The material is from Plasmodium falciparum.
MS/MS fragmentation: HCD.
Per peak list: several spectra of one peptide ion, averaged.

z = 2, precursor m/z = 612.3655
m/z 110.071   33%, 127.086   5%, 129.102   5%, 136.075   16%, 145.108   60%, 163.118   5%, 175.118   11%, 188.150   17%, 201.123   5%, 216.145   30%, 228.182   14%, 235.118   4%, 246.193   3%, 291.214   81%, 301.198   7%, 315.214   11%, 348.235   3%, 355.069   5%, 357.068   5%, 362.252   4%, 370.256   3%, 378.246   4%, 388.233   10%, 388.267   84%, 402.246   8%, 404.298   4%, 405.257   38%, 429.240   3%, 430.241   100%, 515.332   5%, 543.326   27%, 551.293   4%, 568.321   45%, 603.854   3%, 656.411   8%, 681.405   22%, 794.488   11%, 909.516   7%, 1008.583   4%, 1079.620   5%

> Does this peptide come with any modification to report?
Yes, this peptide carries an iTRAQ 4-plex tag on the N-terminus and an iTRAQ 4-plex tag on K8.

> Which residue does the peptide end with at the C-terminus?
Lysine (K)

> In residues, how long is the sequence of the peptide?
The peptide has 8 residues.

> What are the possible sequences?
[iTRAQ4plex]-AVDIIYNK[iTRAQ4plex] 0.99

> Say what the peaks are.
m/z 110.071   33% [none], 127.086   5% [none], 129.102   5% [none], 136.075   16% [imm(Y)], 145.108   60% [cleaved tag], 163.118   5% [none], 175.118   11% [none], 188.150   17% [a1], 201.123   5% [none], 216.145   30% [b1], 228.182   14% [none], 235.118   4% [none], 246.193   3% [none], 291.214   81% [y1], 301.198   7% [none], 315.214   11% [b2], 348.235   3% [none], 355.069   5% [none], 357.068   5% [none], 362.252   4% [none], 370.256   3% [none], 378.246   4% [none], 388.233   10% [y2-NH3], 388.267   84% [none], 402.246   8% [a3], 404.298   4% [none], 405.257   38% [y2], 429.240   3% [none], 430.241   100% [b3], 515.332   5% [a4], 543.326   27% [b4], 551.293   4% [y3-NH3], 568.321   45% [y3], 603.854   3% [precursor-NH3(2+)], 656.411   8% [b5], 681.405   22% [y4], 794.488   11% [y5], 909.516   7% [y6], 1008.583   4% [y7], 1079.620   5% [none]

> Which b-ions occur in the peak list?
b1, b2, b3, b4 and b5.